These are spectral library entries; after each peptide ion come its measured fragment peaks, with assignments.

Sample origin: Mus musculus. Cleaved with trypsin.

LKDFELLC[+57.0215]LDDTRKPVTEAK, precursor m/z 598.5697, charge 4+
101.071, 10
110.072, 21
119.082, 14
120.081, 58 [Imm-F]
129.102, 100 [y1-H2O]
130.086, 16 [y1-NH3]
133.043, 22 [Imm-C(cam)]
136.076, 28
143.118, 12
147.113, 26 [y1]
155.081, 15
157.133, 8
159.092, 7
171.113, 8
173.128, 10
175.119, 20
185.165, 16
199.180, 11
201.123, 10 [y2-NH3]
218.150, 18 [y2]
226.118, 9
235.106, 14
242.113, 8
246.127, 15
262.086, 20
274.122, 8
277.118, 10
284.160, 8
347.165, 13
375.167, 8
387.697, 7
392.145, 14 [int(DFE)]
425.214, 15
436.230, 13
448.241, 8 [y4]
460.253, 11
468.249, 9
505.232, 7 [int(DFEL)]
515.306, 23 [y9 2+]
517.272, 69
537.316, 13
549.315, 19
572.825, 9 [y10 2+]
573.315, 8
581.334, 7
630.345, 37
630.835, 12
633.325, 16 [b5]
636.342, 8
644.364, 8 [y6]
686.875, 34 [y12 2+]
709.392, 11
717.388, 66
746.407, 26 [b6]
758.380, 11 [y13-NH3 2+]
766.890, 60 [y13 2+]
816.456, 43
822.474, 18
823.436, 20 [y14 2+]
849.420, 18
867.431, 53
935.557, 24
980.515, 28
1148.605, 9
How sure: 99%

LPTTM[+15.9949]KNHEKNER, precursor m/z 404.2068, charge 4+
110.072, 64 [Imm-H]
129.102, 65
130.087, 25
171.113, 89
175.120, 68 [y1]
181.097, 20
183.149, 16 [a2]
195.076, 21
199.107, 31
212.104, 14
267.109, 74
276.135, 16
285.110, 32
303.118, 18
304.162, 18 [y2]
319.171, 15
329.171, 16 [y5-H2O 2+]
359.935, 31
360.189, 33
371.679, 14
375.936, 43 [y12 4+]
376.187, 45 [y12 4+ 13C]
386.157, 25
386.211, 25
399.702, 15 [prec-H2O 4+]
406.702, 27 [y6 2+]
418.204, 33 [y3]
426.210, 16
434.727, 25
435.219, 18
447.228, 28
449.218, 19
455.207, 15 [y7-NH3 2+]
463.723, 20 [y7 2+]
468.562, 31 [y11 3+]
472.221, 18
479.578, 64
488.904, 15
495.240, 31
495.902, 16
500.911, 70 [y12 3+]
501.246, 100 [y12 3+ 13C]
527.773, 36 [y8 2+]
540.270, 24
546.301, 60 [y4]
560.780, 16
569.287, 31 [y9-CH4SO 2+]
569.792, 31 [y9-CH4SO 2+ 13C]
578.271, 17
601.290, 28 [y9 2+]
611.302, 34
619.816, 74 [y10-CH4SO 2+]
644.318, 21
651.812, 53 [y10 2+]
661.334, 19
661.829, 29
670.337, 98 [y11-CH4SO 2+]
675.336, 73 [y5]
675.828, 22
693.333, 16 [y11-H2O 2+]
702.338, 71 [y11 2+]
707.333, 17
812.403, 34 [y6]
926.445, 26 [y7]
How sure: 99%